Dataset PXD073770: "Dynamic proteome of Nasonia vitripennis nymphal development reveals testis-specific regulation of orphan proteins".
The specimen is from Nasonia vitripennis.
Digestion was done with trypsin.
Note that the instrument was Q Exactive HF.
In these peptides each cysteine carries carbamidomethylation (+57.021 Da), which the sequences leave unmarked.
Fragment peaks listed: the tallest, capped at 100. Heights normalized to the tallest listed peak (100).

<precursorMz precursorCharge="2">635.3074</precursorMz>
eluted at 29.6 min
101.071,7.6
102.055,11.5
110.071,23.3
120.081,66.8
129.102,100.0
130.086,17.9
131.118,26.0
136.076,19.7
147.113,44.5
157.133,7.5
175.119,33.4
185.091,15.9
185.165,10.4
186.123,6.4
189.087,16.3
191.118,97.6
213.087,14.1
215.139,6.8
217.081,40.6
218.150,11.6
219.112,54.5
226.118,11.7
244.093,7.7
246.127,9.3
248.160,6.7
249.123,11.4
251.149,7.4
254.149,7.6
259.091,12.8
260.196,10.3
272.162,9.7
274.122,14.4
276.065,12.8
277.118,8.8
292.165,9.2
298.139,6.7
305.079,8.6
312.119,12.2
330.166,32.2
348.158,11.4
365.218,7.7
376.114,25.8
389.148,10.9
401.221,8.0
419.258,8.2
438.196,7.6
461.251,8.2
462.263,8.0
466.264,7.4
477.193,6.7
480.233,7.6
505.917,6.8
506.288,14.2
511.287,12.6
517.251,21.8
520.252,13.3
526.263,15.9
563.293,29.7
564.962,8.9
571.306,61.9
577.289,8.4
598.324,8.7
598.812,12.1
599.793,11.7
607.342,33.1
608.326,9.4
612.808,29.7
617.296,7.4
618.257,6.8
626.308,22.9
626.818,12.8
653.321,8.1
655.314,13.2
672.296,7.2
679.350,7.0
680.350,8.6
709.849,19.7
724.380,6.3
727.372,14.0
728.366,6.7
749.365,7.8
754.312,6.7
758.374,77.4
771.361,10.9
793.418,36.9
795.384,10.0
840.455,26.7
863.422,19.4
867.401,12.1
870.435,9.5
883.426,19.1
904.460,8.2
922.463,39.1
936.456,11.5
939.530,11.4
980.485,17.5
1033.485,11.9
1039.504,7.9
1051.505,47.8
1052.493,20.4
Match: AFEEWTSSGKK, 99%
Mods: none | Formula: C57H84N14O19 | Intensity explained: 38% | Bonds covered: 8 of 10 | Protein match: Enolase-phosphatase E1 (A0A7M7Q3N3) | Residues: 138-148 | Taxon: Nasonia vitripennis
Annotated peaks:
- y1+, 147.113
- y4+, 419.258
- y5+, 506.288
- y6+, 607.342
- y7+, 793.418
- y8+, 922.463
- y9+, 1051.505
- y9++, 526.263
- y10++, 599.793
- b2+, 219.112
- b3+, 348.158
- b4+, 477.193
- y1-H2O+, 129.102
- y1-NH3+, 130.086
- y8-H2O+, 904.460
- y9-H2O+, 1033.485
- y9-H2O++, 517.251
- a2+, 191.118
- precursor-H2O++, 626.308
- Imm-E, 102.055
- Imm-F, 120.081